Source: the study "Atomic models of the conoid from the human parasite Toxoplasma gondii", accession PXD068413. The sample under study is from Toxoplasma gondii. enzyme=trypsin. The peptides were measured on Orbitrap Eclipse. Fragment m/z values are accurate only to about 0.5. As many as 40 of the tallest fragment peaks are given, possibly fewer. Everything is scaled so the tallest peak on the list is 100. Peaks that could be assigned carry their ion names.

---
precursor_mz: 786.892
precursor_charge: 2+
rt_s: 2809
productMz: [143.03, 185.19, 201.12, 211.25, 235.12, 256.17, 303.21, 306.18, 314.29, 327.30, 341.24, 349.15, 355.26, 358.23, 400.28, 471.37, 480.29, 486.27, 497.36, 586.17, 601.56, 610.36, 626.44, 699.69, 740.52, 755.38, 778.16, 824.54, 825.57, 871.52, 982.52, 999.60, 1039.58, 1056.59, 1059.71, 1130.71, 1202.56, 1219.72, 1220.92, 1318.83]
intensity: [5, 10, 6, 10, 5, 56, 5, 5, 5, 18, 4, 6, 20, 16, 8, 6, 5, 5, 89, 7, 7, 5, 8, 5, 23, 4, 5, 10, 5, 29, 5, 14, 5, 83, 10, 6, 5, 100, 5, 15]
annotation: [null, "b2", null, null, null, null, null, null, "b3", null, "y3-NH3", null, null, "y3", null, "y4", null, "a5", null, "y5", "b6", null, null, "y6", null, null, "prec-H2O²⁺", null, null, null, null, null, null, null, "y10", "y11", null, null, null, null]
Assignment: LAEEASDSAIDLPNK
Estimated probability: 90%
PTMs: none; Calculated monoisotopic mass: 1571.7679 Da; Intensity explained: 13%; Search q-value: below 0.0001; Source protein: IQ calmodulin-binding motif domain-containing protein (TGME49_285150, S8GGF3); Protein's organism: Toxoplasma gondii; Order taken from the database: L1-A2, D7-A9, P13-K15